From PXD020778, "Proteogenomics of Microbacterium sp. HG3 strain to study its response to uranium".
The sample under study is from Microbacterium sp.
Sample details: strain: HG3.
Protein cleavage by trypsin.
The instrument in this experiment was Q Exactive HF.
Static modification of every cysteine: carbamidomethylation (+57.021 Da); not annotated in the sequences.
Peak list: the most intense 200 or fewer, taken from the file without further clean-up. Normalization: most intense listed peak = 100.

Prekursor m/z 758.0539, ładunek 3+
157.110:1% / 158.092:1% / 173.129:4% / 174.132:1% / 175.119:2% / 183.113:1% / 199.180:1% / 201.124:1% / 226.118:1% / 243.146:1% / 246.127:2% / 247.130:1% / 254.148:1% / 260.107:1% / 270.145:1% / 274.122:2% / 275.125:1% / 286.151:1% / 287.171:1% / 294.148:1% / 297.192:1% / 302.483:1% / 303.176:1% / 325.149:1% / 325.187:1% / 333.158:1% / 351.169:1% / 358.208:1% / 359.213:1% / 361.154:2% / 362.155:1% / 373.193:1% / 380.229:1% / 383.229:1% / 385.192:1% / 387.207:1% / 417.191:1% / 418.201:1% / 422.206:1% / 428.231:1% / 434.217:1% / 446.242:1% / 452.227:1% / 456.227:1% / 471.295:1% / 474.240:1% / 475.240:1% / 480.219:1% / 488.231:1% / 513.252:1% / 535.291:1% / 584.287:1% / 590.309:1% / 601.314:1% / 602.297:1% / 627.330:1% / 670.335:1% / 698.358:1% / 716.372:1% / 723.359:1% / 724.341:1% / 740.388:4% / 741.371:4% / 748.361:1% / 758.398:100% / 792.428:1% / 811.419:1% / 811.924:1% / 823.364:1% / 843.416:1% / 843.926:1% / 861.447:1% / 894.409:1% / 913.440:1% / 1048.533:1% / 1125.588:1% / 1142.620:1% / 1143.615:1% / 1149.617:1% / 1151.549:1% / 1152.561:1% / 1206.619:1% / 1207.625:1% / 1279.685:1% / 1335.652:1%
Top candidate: TVCLIPSSAHGTNAASAVLAGM[+15.9949]K, almost certain
Mods: oxidation on M22
Elemental formula: C95H162N28O32S2
Monoisotopic mass: 2271.1351 Da
Error: +2.1 ppm
Bond coverage: 10 of 22
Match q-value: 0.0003
Protein match: Glycine dehydrogenase (decarboxylating) (gcvP, A0AAJ5SK22)
Order taken from the database: T1-V2, P6-H10, G11-A15, S16-V18, M22-K23
Assignments: y2 294.148, y3 351.169, y4 422.206, y5 535.291, y8 792.428, y13 1206.619, y18++ 843.416, b2 201.124, b3 361.154, b4 474.240, y3-CH4SO 287.171, y4-CH4SO 358.208, y5-CH4SO 471.295, y13-CH4SO 1142.620, y18-CH4SO++ 811.419, b2-H2O 183.113, b4-H2O 456.227, a2 173.129, a3 333.158, a4 446.242, int VCL 373.193, int CLI 387.207, int PSSAH 480.219, a2 isotope 174.132, y4-CH4SO isotope 359.213, b3 isotope 362.155, b4 isotope 475.240, y18-CH4SO++ isotope 811.924, y13-CH4SO isotope 1143.615, y13 isotope 1207.625